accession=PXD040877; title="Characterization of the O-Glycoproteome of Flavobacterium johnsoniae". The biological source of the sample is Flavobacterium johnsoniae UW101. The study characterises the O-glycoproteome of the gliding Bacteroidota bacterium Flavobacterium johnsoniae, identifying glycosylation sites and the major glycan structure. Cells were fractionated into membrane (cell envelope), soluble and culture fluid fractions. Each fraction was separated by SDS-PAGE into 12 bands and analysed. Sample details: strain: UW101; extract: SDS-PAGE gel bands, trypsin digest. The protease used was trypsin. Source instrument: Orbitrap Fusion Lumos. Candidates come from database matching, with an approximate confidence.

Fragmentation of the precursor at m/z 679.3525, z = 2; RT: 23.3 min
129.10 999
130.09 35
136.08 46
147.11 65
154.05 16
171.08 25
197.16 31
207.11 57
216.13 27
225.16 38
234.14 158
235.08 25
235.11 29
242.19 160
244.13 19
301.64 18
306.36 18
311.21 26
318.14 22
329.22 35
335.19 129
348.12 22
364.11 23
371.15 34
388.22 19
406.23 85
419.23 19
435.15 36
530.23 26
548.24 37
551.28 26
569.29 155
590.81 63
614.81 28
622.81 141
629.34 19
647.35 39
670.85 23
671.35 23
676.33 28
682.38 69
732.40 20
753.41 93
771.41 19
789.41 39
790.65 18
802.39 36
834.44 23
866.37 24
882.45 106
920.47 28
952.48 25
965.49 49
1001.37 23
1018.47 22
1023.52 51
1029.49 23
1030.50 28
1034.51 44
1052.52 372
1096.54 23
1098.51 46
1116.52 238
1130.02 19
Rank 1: LKSM[+15.9949]EAIYATSK [very high, 99%]
Monoisotopic mass: 1356.6959 Da
Error: -4.0 ppm
Bonds covered: 11 of 11
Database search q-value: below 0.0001
Source protein: Efflux transporter, RND family, MFP subunit (Fjoh_4286, A5FBW7)
Position in protein: 109-120
Organism: Flavobacterium johnsoniae
Matched peaks:
m/z 129.10: y1-H2O
m/z 130.09: y1-NH3
m/z 136.08: Y immonium
m/z 147.11: y1
m/z 207.11: YA-CO internal
m/z 216.13: y2-H2O
m/z 225.16: b2-NH3
m/z 234.14: y2
m/z 235.08: SM[+15.9949] internal
m/z 235.11: YA internal
m/z 242.19: b2
m/z 311.21: b3-H2O
m/z 329.22: b3
m/z 335.19: y3
m/z 348.12: M[+15.9949]EA internal
m/z 364.11: SM[+15.9949]E internal
m/z 388.22: y4-H2O
m/z 406.23: y4
m/z 419.23: AIYA internal
m/z 435.15: SM[+15.9949]EA internal
m/z 551.28: y5-H2O
m/z 569.29: y5
m/z 590.81: y11-CH4SO++
m/z 622.81: y11++
m/z 647.35: precursor-CH4SO++
m/z 676.33: b6
m/z 682.38: y6
m/z 753.41: y7
m/z 771.41: b7-H2O
m/z 789.41: b7
m/z 882.45: y8
m/z 952.48: b8
m/z 965.49: y9-CH4SO
m/z 1023.52: b9
m/z 1029.49: y9
m/z 1030.50: y9 isotope
m/z 1052.52: y10-CH4SO
m/z 1098.51: y10-H2O
m/z 1116.52: y10